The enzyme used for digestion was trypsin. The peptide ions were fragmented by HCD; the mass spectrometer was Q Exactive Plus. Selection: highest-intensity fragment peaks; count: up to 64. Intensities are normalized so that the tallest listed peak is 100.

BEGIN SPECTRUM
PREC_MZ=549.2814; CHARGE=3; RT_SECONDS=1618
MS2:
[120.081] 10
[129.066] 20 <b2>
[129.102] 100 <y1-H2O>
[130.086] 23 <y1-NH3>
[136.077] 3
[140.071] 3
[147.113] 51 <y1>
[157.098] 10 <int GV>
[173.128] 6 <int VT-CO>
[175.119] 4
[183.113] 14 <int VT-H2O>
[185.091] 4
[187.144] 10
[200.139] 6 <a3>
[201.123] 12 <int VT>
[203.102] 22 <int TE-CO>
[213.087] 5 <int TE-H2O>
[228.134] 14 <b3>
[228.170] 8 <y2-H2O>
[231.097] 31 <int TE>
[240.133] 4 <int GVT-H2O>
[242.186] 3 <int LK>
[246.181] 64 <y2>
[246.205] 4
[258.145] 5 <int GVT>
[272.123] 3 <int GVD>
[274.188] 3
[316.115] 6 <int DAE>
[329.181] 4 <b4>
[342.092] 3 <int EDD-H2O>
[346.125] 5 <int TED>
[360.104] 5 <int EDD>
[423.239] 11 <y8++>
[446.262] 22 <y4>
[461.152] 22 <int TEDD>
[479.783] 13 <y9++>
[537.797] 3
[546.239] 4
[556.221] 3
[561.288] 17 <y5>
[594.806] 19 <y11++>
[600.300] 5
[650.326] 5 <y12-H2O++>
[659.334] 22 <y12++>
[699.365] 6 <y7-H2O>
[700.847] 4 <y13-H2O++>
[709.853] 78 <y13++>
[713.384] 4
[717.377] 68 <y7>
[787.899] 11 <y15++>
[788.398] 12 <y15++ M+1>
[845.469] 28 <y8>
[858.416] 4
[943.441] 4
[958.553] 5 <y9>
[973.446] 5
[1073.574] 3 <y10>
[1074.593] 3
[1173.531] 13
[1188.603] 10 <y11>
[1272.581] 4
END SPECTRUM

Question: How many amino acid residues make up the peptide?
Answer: It contains 16 residues.

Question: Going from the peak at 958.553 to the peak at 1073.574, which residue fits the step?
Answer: The match is aspartate (D): gap 115.021, residue mass 115.027.

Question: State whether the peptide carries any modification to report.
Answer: No modification to report.

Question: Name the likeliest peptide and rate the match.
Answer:
#1 AGVTEDDLKGVDAEVK - high

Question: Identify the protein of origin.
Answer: Pyruvate dehydrogenase E1 component subunit alpha (pdhA, A0A0H3C8U6), residues 297 to 312.